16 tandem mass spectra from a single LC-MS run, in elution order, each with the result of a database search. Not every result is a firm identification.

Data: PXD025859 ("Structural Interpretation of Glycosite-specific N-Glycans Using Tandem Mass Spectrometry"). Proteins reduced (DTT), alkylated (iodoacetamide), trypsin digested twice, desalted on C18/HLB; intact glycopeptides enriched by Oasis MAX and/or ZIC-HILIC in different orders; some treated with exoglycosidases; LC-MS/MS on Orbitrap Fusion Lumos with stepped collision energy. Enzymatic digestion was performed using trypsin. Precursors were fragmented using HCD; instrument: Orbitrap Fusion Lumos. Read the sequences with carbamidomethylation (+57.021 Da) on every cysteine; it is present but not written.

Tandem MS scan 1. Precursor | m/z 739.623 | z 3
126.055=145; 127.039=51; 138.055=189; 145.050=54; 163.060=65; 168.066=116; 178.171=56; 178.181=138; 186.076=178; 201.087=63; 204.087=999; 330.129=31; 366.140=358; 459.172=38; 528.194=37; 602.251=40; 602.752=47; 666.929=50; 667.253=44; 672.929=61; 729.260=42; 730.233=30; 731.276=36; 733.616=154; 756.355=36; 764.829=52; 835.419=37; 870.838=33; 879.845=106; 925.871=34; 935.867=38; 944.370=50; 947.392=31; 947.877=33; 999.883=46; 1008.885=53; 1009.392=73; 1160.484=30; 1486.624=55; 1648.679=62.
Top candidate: AEEEGGSEEEGSDRS(ph)PQESK
P(correct): 25%
Close rivals: AEEEGGSEEEGSDRSPQES(ph)K (25%)
Localization is not certain.
Labelled peaks under the best match:
mz,ion
201.087,b2
330.129,b3
459.172,b4
672.929,y18^3
733.616,prec-18^3
870.838,y16-18^2
879.845,y16^2
944.370,y17^2
999.883,y18-18^2
1008.885,y18^2
1009.392,y8-17

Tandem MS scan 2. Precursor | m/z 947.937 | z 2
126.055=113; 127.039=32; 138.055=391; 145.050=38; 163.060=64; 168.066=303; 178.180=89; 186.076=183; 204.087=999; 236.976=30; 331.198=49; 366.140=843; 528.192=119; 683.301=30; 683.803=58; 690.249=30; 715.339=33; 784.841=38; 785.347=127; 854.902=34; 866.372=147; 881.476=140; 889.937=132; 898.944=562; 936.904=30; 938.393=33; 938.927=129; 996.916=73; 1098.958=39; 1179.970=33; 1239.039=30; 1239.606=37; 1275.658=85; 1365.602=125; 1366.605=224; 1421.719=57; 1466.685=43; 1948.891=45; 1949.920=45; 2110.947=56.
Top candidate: GEATAERPGEAAVASS(ph)PSK
P(correct): 40%
Close rivals: GEATAERPGEAAVAS(ph)SPSK (20%)
Localization is not certain.
Labelled peaks under the best match:
mz,ion
331.198,y3
715.339,b7
854.902,y17^2
866.372,b18-17^2
898.944,prec-98^2
938.927,prec-18^2
1239.606,b13
1466.685,b16-98

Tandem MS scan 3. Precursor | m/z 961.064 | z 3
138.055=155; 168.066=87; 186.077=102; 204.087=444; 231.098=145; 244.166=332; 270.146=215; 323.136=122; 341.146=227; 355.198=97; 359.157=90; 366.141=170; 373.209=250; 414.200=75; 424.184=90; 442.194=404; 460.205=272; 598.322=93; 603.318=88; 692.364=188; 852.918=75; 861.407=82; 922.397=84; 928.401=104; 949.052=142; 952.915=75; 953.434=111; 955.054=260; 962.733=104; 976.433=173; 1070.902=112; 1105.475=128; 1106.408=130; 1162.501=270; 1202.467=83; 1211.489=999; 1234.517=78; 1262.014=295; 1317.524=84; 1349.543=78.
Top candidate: ETQTPLATHQS(ph)EEDEEDEEMVEPK
P(correct): 60%
Close rivals: ETQTPLAT(ph)HQSEEDEEDEEMVEPK (35%)
Localization is not certain.
Protein match: Cytoplasmic dynein 1 intermediate chain 1 (Dync1i1, O88485)
Labelled peaks under the best match:
mz,ion
231.098,b2
244.166,y2
341.146,b3-18
355.198,y3-18
359.157,b3
373.209,y3
442.194,b4-18
460.205,b4
603.318,y5
861.407,y7
928.401,prec-98^3
955.054,prec-18^3
976.433,y8
1070.902,y17^2
1105.475,y9
1162.501,y20-98^2
1211.489,y20^2
1234.517,y10
1262.014,y21^2
1317.524,y22-17^2
1349.543,y11

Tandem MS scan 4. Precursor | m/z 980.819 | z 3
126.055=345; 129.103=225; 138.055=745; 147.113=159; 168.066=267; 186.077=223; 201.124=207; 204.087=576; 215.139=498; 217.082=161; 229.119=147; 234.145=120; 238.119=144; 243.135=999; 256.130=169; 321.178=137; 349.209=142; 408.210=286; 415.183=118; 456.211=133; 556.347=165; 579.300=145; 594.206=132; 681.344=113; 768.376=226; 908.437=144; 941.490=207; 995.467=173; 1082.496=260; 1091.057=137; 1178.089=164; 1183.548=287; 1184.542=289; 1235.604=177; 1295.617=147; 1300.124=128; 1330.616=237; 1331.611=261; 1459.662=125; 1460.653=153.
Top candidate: IEVQ(deam)DSSGGTTALRPSASTQ(deam)ALSSSVSSSK
P(correct): 85%
Protein match: DNA damage-binding protein 1 (Ddb1, Q3U1J4)
Order not shown by the fragments: I1-E2, G8-L22, S24-V26
Labelled peaks:
mz,ion
129.103,y1-18
147.113,y1
215.139,a2
234.145,y2
238.119,int(PSA-18)
243.135,b2
256.130,int(PSA)
321.178,y3
408.210,y4
681.344,y7
768.376,y8
1091.057,y23^2
1178.089,y25^2
1235.604,y26^2
1300.124,y27^2

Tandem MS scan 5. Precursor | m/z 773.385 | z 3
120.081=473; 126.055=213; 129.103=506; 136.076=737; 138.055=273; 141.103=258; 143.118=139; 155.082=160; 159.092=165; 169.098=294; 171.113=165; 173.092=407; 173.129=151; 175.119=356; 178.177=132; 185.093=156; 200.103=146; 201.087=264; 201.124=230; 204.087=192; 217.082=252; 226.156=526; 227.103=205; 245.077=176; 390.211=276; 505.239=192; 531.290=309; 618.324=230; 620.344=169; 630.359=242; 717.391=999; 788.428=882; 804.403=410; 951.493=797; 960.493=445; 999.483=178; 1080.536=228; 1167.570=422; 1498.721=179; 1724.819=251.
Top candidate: AQ(deam)PAPKPEPSFSEYASVQVQ(deam)R
P(correct): 50%
Close rivals: AQ(deam)PAPKPEPSFSEYASVQ(deam)VQR (30%); AQPAPKPEPSFSEYASVQVQ(deam)R picked at isotope +1 (5%)
Labelled peaks under the best match:
mz,ion
120.081,imm F
136.076,imm Y
141.103,int(PA-28)
169.098,int(PA)
173.092,a2
175.119,y1
185.093,int(PS)
201.087,b2
217.082,int(SE)
226.156,int(PK)
227.103,int(Q(deam)P)
531.290,y4
620.344,int(PAPKPE)
630.359,y5
717.391,y6
788.428,y7
951.493,y8
999.483,b19-17^2
1080.536,y9
1167.570,y10
1498.721,y13
1724.819,y15

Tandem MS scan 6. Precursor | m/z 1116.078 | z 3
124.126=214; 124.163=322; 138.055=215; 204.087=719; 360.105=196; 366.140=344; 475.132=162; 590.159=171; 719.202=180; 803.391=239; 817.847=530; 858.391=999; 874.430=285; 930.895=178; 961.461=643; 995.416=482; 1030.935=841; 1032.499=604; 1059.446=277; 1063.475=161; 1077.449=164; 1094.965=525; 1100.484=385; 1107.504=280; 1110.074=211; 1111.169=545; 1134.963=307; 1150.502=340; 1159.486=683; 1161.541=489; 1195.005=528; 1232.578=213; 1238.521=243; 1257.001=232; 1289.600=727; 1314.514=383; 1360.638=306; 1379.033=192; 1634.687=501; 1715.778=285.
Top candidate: DDEDDEDDEDDDDDDFDEEETEEKVPVK
P(correct): 90%
Protein match: Nucleophosmin (Npm1, Q61937)
Peptide ends: one end was not made by the enzyme
Order not shown by the fragments: D1-E3, D8-E9, D11-K28
Labelled peaks:
mz,ion
360.105,b3
475.132,b4
590.159,b5
719.202,b6
1077.449,y18^2
1110.074,prec-18^3
1134.963,y19^2
1257.001,y21^2
1314.514,y22^2
1379.033,y23^2

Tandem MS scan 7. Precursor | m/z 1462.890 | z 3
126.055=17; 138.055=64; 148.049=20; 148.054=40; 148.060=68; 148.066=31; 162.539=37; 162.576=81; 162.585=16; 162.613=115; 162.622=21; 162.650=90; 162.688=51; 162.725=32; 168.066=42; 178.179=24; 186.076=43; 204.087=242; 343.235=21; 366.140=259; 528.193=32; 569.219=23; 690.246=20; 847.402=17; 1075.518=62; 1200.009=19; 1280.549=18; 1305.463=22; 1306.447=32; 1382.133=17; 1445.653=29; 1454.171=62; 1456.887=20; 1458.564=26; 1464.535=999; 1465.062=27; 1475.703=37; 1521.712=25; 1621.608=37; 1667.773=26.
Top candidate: unassigned

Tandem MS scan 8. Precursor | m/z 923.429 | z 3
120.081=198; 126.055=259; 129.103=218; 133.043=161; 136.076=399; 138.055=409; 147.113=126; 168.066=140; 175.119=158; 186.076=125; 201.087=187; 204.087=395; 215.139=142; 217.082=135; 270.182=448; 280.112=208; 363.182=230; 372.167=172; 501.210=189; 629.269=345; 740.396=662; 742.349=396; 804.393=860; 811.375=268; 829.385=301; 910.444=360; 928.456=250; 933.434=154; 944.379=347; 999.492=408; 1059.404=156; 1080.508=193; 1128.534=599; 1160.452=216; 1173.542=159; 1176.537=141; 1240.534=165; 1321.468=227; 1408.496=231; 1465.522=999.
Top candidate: AYHEQLSVAEITN(deam)ACFEPANQ(deam)M(ox)VK
P(correct): 45%
Close rivals: AYHEQLSVAEITN(deam)ACFEPAN(deam)QM(ox)VK (45%); AYHEQLSVAEITNACFEPANQ(deam)M(ox)VK picked at isotope +1 (10%)
Labelled peaks under the best match:
mz,ion
120.081,imm F
129.103,y1-18
133.043,imm C(cam)
136.076,imm Y
147.113,y1
201.087,int(AE)
215.139,int(IT)
217.082,int(TN(deam))
372.167,b3
501.210,b4
629.269,b5
740.396,y7-64
742.349,b6
804.393,y7
811.375,b7-18
829.385,b7
910.444,b8-18
928.456,b8
933.434,y8
999.492,b9
1080.508,y9
1128.534,b10
1176.537,y10-64
1240.534,y10

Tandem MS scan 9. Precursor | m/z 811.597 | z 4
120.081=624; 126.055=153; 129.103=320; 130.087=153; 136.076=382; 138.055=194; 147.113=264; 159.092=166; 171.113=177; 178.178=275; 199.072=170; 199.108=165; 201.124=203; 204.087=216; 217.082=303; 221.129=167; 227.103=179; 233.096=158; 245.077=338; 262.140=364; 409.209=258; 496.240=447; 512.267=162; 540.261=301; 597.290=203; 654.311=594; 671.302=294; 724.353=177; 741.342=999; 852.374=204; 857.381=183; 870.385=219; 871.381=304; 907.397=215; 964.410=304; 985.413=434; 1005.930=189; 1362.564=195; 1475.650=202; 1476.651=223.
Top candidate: MTVAHMWFDNQ(deam)IHEADTTEDQ(deam)SGTSFDK
P(correct): 75%
Close rivals: MTVAHMWFDN(deam)QIHEADTTEDQ(deam)SGTSFDK (20%)
Localization is not certain.
Labelled peaks under the best match:
mz,ion
120.081,imm F
129.103,y1-18
130.087,y1-17
147.113,y1
159.092,imm W
171.113,int(VA)
199.072,int(DT-18)
201.124,int(TV)
217.082,int(DT)
233.096,b2
245.077,int(ED)
262.140,y2
409.209,y3
496.240,y4
512.267,a5
540.261,b5
597.290,y5
654.311,y6
671.302,b6
741.342,y7
852.374,y8-18
857.381,b7
870.385,y8
871.381,b14^2
964.410,b16^2
985.413,y9
1005.930,y18^2
1362.564,b11
1475.650,b12
1476.651,b12 iso1

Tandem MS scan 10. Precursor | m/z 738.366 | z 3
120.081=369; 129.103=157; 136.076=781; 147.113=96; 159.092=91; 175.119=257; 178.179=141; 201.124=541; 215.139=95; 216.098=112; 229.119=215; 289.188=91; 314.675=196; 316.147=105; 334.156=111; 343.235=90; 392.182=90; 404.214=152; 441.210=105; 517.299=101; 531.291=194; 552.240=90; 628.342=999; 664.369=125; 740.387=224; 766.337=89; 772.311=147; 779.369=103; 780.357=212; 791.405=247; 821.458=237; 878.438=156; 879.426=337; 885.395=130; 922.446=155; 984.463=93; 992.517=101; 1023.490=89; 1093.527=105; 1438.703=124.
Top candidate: LGEHN(deam)IDVLEGNEQFIN(deam)AAK
P(correct): 60%
Close rivals: LGEHNIDVLEGNEQ(deam)FIN(deam)AAK (20%)
Localization is not certain.
Labelled peaks under the best match:
mz,ion
120.081,imm F
129.103,y1-18
147.113,y1
201.124,y2-17
289.188,y3
404.214,y4
517.299,y5
552.240,b5
664.369,y6
780.357,b7
879.426,b8
992.517,b9

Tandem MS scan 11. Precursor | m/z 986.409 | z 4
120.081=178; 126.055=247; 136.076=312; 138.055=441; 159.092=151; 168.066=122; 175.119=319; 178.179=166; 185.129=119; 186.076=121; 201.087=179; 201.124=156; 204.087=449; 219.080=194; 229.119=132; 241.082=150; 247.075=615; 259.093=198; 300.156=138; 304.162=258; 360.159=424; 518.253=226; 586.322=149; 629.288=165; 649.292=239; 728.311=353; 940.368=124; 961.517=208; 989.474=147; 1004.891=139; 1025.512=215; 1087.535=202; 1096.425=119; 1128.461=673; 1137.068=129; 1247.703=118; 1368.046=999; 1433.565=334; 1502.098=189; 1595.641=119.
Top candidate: MDLAEPPWHMPLQ(deam)EEEEEEEEEEEEREEEER
P(correct): 80%
Labelled peaks:
mz,ion
159.092,imm W
175.119,y1
185.129,int(LA)
201.087,int(AE)
201.124,int(DL-28)
219.080,a2
229.119,int(DL)
241.082,int(Q(deam)E-18)
247.075,b2
259.093,int(Q(deam)E)
300.156,int(DLA)
304.162,y2
360.159,b3
518.253,int(PPWH)
649.292,int(PPWHM)
940.368,y14^2
1004.891,y15^2
1128.461,y26^3
1368.046,y21^2
1433.565,y22^2
1502.098,y23^2

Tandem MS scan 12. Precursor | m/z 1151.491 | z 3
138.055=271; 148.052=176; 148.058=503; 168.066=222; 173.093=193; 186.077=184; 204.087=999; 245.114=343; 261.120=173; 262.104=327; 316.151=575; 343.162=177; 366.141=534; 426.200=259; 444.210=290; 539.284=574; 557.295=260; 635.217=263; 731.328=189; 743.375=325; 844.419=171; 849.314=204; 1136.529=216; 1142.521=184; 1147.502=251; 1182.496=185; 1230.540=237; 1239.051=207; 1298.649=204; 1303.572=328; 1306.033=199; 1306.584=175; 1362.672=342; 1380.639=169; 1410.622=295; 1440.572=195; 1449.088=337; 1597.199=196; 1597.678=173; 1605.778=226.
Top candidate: DNLTLWTSDMQGDGEEQNKEALQDVEDENQ(deam)
P(correct): 50%
Close rivals: DNLTLWTSDMQGDGEEQNKEALQDVEDEN(deam)Q (20%); DNLTLWTSDMQ(deam)GDGEEQNKEALQDVEDENQ (5%)
Localization is not certain.
Labelled peaks under the best match:
mz,ion
262.104,y2
343.162,b3
426.200,b4-18
444.210,b4
539.284,b5-18
557.295,b5
635.217,y5
743.375,b6
844.419,b7
849.314,y7

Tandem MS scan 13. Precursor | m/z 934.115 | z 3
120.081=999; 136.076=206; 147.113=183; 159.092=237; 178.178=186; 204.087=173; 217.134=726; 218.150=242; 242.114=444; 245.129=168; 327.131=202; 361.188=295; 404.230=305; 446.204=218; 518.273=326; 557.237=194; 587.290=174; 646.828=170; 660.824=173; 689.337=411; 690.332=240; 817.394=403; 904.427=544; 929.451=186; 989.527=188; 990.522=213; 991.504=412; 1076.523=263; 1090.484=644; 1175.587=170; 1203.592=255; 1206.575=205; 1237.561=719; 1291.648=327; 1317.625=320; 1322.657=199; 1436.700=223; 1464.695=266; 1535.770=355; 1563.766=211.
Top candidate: SGPFGQ(deam)IFRPDNFVFGQ(deam)SGAGNNWAK
P(correct): 90%
Close rivals: SGPFGQIFRPDN(deam)FVFGQ(deam)SGAGNNWAK (5%)
Localization is not certain.
Order not shown by the fragments: S1-P3, Q6-R9, P10-D11, G16-Q17, G19-A20, G21-N22
Labelled peaks under the best match:
mz,ion
120.081,imm F
147.113,y1
159.092,imm W
217.134,int(PF-28)
218.150,y2
242.114,b3
245.129,int(PF)
327.131,int(PDN)
361.188,int(NFV)
404.230,y3
446.204,b5
518.273,y4
557.237,b6-18
689.337,y6
817.394,y8
904.427,y9
991.504,b9
1090.484,y11
1175.587,a11
1203.592,b11
1206.575,y22^2
1237.561,y12
1317.625,b12
1436.700,a13
1464.695,b13
1535.770,a14
1563.766,b14

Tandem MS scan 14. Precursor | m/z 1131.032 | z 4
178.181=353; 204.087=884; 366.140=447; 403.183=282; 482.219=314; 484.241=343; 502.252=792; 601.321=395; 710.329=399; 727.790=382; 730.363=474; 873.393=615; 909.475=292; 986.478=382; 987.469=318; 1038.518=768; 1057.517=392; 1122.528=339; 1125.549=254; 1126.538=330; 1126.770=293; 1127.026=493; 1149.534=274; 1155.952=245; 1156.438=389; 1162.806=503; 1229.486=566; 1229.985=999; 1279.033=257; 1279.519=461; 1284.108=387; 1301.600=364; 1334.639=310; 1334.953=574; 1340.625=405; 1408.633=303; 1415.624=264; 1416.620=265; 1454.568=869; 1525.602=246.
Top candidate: VSDTVVEPYNATLSVHQLVENTDETYSIDN(deam)EALYDICFR
P(correct): 45%
Close rivals: VSDTVVEPYNATLSVHQ(deam)LVENTDETYSIDNEALYDICFR (10%); VSDTVVEPYN(deam)ATLSVHQLVENTDETYSIDNEALYDICFR (10%); VSDTVVEPYNATLSVHQLVEN(deam)TDETYSIDNEALYDICFR (10%)
Localization is not certain.
Labelled peaks under the best match:
mz,ion
403.183,b4
482.219,y3
484.241,b5-18
502.252,b5
601.321,b6
710.329,y5
730.363,b7
873.393,y6
986.478,y7
1057.517,y8
1126.538,prec-18^4
1126.770,prec-17^4
1127.026,prec-17^4 iso1
1340.625,y34^3
1416.620,y11

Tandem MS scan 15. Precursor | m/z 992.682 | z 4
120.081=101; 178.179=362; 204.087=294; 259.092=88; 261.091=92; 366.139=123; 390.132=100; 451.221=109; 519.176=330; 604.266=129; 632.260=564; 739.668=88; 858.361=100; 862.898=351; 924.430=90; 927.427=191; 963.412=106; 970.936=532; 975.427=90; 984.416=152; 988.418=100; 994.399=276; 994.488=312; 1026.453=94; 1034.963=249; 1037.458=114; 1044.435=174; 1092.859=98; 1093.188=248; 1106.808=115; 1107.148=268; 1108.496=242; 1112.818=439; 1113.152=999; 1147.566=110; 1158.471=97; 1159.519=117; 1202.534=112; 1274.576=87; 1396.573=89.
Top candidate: none found

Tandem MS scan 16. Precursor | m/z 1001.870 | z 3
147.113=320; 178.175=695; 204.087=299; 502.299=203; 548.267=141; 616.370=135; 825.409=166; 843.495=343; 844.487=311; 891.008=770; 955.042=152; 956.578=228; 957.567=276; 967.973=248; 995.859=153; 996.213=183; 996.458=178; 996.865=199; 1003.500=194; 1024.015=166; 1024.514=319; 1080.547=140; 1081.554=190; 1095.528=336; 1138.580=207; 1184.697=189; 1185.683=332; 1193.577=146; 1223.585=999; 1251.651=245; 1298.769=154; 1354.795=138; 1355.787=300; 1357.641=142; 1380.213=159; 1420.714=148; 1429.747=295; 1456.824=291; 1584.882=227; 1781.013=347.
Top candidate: AHVTLGCAADVQPVQ(deam)TGLDLLDILQQVK
P(correct): 50%
Labelled peaks:
mz,ion
147.113,y1
502.299,y4
548.267,b11^2
825.409,b16^2
843.495,y7
891.008,y16^2
955.042,y17^2
956.578,y8
967.973,b19^2
995.859,prec-18^3
996.458,b10
1024.514,b20^2
1095.528,b11
1184.697,y10
1223.585,b12
1251.651,b24^2
1354.795,y12
1584.882,y14
1781.013,y16